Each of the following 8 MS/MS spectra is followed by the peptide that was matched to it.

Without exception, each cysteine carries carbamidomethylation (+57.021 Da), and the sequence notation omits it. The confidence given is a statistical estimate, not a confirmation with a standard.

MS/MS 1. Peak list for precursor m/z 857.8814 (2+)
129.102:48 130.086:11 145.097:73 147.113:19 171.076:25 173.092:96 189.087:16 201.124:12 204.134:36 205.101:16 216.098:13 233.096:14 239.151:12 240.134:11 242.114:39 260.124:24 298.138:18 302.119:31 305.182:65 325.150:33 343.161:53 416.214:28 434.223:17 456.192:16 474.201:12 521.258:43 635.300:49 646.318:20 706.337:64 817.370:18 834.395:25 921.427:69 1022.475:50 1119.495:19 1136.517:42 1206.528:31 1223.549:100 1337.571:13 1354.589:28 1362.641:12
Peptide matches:
- TASTMSNTSQANSETGK	99%
Precursor error: +0.4 ppm; Stretches of unproven order: T1-A2
What each peak is: 147.11 = y1; 204.13 = y2; 305.18 = y3; 434.22 = y4; 521.26 = y5; 635.30 = y6; 706.34 = y7; 834.40 = y8; 921.43 = y9; 1022.48 = y10; 1136.52 = y11; 1223.55 = y12; 1354.59 = y13; 173.09 = b2; 260.12 = b3; 129.10 = y1-H2O; 130.09 = y1-NH3; 416.21 = y4-H2O; 817.37 = y8-NH3; 1119.50 = y11-NH3; 1206.53 = y12-NH3; 1337.57 = y13-NH3; 242.11 = b3-H2O; 343.16 = b4-H2O; 474.20 = b5-H2O; 145.10 = a2; 171.08 = internal-ST-H2O; 189.09 = internal-ST; 205.10 = internal-TM-CO; 216.10 = internal-NT; 233.10 = internal-TM

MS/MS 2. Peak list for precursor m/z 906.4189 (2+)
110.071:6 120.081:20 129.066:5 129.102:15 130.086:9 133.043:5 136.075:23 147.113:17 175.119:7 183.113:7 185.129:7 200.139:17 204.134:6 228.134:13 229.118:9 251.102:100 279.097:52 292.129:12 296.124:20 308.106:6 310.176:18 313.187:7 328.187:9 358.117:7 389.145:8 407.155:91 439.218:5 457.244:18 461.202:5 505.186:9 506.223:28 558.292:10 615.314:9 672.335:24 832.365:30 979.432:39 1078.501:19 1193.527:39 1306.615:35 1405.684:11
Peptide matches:
- DYQVIDVFCGGTFYK	85%
- DYQVLDVFCGGTFYK	15%
The sequence fits with Ile and with Leu.
Precursor error: -0.2 ppm; Stretches of unproven order: D1-Y2
What each peak is under the best match: 147.11 = y1; 310.18 = y2; 457.24 = y3; 558.29 = y4; 615.31 = y5; 672.34 = y6; 832.37 = y7; 979.43 = y8; 1078.50 = y9; 1193.53 = y10; 1306.62 = y11; 1405.68 = y12; 279.10 = b2; 407.16 = b3; 506.22 = b4; 129.10 = y1-H2O; 130.09 = y1-NH3; 389.15 = b3-H2O; 251.10 = a2; 200.14 = internal-QV-CO; 228.13 = internal-QV; 229.12 = internal-ID; 292.13 = internal-YQ; 308.11 = internal-FC; 328.19 = internal-VID; 120.08 = imm F; 133.04 = imm C(cam); 136.08 = imm Y

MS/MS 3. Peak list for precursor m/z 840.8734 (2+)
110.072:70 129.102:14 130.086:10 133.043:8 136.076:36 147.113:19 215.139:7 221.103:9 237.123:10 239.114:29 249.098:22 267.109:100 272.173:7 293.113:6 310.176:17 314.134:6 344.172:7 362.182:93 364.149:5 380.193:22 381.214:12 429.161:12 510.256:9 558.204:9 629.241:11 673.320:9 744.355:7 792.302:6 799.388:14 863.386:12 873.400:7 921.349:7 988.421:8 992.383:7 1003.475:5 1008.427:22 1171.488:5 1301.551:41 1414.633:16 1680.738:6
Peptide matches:
- HELPTDDEAYEAYK	99%
Precursor error: +0.4 ppm; Taxon: Spodoptera frugiperda; Stretches of unproven order: H1-E2, P4-D6
What each peak is: 147.11 = y1; 310.18 = y2; 381.21 = y3; 510.26 = y4; 673.32 = y5; 744.36 = y6; 873.40 = y7; 988.42 = y8; 1301.55 = y11; 1414.63 = y12; 267.11 = b2; 380.19 = b3; 1008.43 = b9; 1171.49 = b10; 129.10 = y1-H2O; 130.09 = y1-NH3; 249.10 = b2-H2O; 362.18 = b3-H2O; 239.11 = a2; 1680.74 = precursor; 293.11 = internal-YE; 314.13 = internal-PTD; 364.15 = internal-EAY; 429.16 = internal-PTDD; 558.20 = internal-PTDDE; 629.24 = internal-PTDDEA; 110.07 = imm H; 136.08 = imm Y

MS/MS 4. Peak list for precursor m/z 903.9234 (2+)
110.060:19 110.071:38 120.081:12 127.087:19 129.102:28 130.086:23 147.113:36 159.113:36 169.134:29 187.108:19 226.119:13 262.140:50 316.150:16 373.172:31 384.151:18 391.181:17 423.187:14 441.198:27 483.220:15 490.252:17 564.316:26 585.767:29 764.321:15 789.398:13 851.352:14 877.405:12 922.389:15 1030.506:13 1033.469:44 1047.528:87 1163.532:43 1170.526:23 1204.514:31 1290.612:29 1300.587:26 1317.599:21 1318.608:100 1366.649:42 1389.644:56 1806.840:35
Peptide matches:
- (pyro)-QDLTPVHEDGEIVEDK	99%
Precursor error: +0.2 ppm; Stretches of unproven order: Q1-T4, P5-V6, E8-D9, G10-E11
What each peak is: 147.11 = y1; 262.14 = y2; 391.18 = y3; 490.25 = y4; 789.40 = y7; 1033.47 = y9; 1170.53 = y10; 585.77 = y10^2; 1366.65 = y12; 441.20 = b4; 1204.51 = b11; 1317.60 = b12; 129.10 = y1-H2O; 130.09 = y1-NH3; 373.17 = y3-H2O; 423.19 = b4-H2O; 1806.84 = precursor; 110.07 = imm H

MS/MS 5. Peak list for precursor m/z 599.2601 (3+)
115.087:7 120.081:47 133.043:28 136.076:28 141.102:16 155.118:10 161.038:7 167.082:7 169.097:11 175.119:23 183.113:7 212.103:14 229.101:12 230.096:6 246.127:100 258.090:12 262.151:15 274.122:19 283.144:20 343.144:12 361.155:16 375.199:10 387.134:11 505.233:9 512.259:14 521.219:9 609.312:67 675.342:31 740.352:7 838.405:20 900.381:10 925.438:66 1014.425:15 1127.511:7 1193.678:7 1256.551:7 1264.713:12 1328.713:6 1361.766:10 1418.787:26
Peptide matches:
- APNPCELNCMPHAER	99%
Precursor error: -0.8 ppm; Taxon: Spodoptera frugiperda; Stretches of unproven order: A1-P2, P4-C5, A13-E14
What each peak is: 175.12 = y1; 375.20 = y3; 512.26 = y4; 609.31 = y5; 740.35 = y6; 900.38 = y7; 1014.43 = y8; 1127.51 = y9; 1256.55 = y10; 169.10 = b2; 283.14 = b3; 141.10 = a2; 387.13 = internal-PCE; 133.04 = imm C(cam)

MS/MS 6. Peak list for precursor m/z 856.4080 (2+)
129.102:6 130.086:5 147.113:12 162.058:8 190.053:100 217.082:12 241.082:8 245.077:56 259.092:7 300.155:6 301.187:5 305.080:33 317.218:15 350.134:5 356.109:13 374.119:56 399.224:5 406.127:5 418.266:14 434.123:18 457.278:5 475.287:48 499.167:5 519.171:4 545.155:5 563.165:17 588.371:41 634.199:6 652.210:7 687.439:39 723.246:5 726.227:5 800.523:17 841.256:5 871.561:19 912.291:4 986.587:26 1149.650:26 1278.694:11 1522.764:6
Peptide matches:
- (ac)-M(ox)DEEYDAIVLGTGLK	99%
Precursor error: -0.5 ppm; Stretches of unproven order: G13-L14
What each peak is: 147.11 = y1; 317.22 = y3; 418.27 = y4; 475.29 = y5; 588.37 = y6; 687.44 = y7; 800.52 = y8; 871.56 = y9; 986.59 = y10; 1149.65 = y11; 1278.69 = y12; 1522.76 = y14; 190.05 = b1; 305.08 = b2; 434.12 = b3; 563.17 = b4; 726.23 = b5; 841.26 = b6; 912.29 = b7; 129.10 = y1-H2O; 130.09 = y1-NH3; 457.28 = y5-H2O; 241.08 = b2-CH4SO; 499.17 = b4-CH4SO; 545.16 = b4-H2O; 162.06 = a1; 406.13 = a3; 217.08 = internal-DE-CO; 245.08 = internal-DE; 259.09 = internal-EE; 300.16 = internal-DAI; 350.13 = internal-YDA; 356.11 = internal-DEE-H2O; 374.12 = internal-DEE; 399.22 = internal-DAIV

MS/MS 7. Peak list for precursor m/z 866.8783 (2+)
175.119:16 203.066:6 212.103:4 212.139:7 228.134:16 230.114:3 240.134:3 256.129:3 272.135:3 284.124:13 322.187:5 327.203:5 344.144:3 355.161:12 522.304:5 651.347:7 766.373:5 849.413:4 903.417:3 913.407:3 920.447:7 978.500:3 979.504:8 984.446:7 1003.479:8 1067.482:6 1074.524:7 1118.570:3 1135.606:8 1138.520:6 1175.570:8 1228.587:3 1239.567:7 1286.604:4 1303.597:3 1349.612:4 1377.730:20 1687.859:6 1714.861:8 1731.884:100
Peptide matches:
- DSVQTAM(ox)AM(ox)DESLFR	99%
Precursor error: -1.3 ppm; Stretches of unproven order: D1-S2, V3-M7, S12-L13
What each peak is: 175.12 = y1; 322.19 = y2; 522.30 = y4; 651.35 = y5; 766.37 = y6; 913.41 = y7; 984.45 = y8; 203.07 = b2; 849.41 = y7-CH4SO; 920.45 = y8-CH4SO; 1067.48 = y9-CH4SO; 1138.52 = y10-CH4SO; 1239.57 = y11-CH4SO; 284.12 = b3-H2O

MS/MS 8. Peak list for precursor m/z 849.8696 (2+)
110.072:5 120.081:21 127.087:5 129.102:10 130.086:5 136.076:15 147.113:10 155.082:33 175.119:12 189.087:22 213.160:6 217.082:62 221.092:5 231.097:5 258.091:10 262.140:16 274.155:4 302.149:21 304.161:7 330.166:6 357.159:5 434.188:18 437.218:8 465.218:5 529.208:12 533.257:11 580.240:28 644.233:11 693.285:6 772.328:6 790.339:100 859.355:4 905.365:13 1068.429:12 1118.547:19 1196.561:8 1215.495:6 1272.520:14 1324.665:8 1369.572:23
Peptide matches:
- SELPGFYDPCVGDDK	99%
Precursor error: +0.2 ppm; Stretches of unproven order: S1-E2, G12-D13
What each peak is: 147.11 = y1; 262.14 = y2; 434.19 = y4; 533.26 = y5; 693.29 = y6; 790.34 = y7; 905.37 = y8; 1068.43 = y9; 1215.50 = y10; 1272.52 = y11; 1369.57 = y12; 217.08 = b2; 330.17 = b3; 129.10 = y1-H2O; 130.09 = y1-NH3; 772.33 = y7-H2O; 189.09 = a2; 127.09 = internal-PG-CO; 155.08 = internal-PG; 258.09 = internal-PC; 302.15 = internal-PGF; 357.16 = internal-PCV; 529.21 = internal-PCVGD; 580.24 = internal-PGFYD; 644.23 = internal-PCVGDD; 120.08 = imm F; 136.08 = imm Y

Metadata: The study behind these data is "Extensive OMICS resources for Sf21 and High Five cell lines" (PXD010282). Organisms in this study: Spodoptera frugiperda and Trichoplusia ni. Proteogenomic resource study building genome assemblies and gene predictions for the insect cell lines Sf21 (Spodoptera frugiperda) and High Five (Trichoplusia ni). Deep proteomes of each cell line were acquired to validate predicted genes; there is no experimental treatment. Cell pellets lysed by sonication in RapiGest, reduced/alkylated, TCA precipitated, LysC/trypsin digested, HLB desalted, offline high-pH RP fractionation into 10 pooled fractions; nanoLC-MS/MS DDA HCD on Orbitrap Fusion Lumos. The digesting enzyme was trypsin. Where isotope peaks gave a fragment's charge, it was converted to its singly charged m/z.